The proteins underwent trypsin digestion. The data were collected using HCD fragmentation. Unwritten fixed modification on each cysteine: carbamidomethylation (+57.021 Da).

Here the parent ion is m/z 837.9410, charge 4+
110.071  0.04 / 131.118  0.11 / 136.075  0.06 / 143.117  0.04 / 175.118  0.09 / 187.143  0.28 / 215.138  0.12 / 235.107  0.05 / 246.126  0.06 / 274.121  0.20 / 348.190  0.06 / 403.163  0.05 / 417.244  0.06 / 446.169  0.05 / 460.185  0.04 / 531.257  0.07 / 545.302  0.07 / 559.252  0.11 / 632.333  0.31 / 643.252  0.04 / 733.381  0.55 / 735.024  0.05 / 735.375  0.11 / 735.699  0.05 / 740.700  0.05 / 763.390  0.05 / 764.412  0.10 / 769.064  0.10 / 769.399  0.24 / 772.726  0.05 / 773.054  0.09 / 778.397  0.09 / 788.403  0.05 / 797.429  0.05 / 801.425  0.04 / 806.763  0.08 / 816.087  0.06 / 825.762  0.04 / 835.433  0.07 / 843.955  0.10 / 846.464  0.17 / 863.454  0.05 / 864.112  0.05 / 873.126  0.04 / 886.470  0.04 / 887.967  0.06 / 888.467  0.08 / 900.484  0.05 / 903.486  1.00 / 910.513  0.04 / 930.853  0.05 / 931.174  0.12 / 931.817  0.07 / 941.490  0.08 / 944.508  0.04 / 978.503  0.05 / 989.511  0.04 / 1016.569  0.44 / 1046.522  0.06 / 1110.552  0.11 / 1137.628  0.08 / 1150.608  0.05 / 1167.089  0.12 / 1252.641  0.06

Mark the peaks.
- 175.12: y1 +R
- 417.24: y3 +LE
- 545.30: y4 +Q
- 632.33: y5 +S
- 733.38: y6 +T
- 846.46: y7 +L
- 903.49: y8 +G
- 1016.57: y9 +L
- 274.12: b2 +LC
- 403.16: b3 +E
- 460.19: b4 +G
- 559.25: b5 +V
- 1046.52: b18++
- 1110.55: b19++ +Q
- 740.70: b19+++
- 1167.09: b20++ +I
- 778.40: b20+++
- 816.09: b21+++ +L
- 735.38: y13-H2O++
- 863.45: y15-H2O++
- 246.13: a2
- 531.26: a5
- 187.14: int(TL-CO)
- 215.14: int(TL)
- 446.17: int(CEGV)
- 110.07: immonium H

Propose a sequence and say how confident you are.
LCEGVPKDTLELLHQKDDQILGLTSQLER
Match probability: 0.99
Next best: none in contention

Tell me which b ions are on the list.
b2, b3, b4, b5, b18, b19, b20 and b21.

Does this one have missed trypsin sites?
2; cleavage was missed after K7 and K16.

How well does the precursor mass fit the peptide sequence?
The calculated m/z equals 837.9422; accordingly, the error equals -1.4 ppm.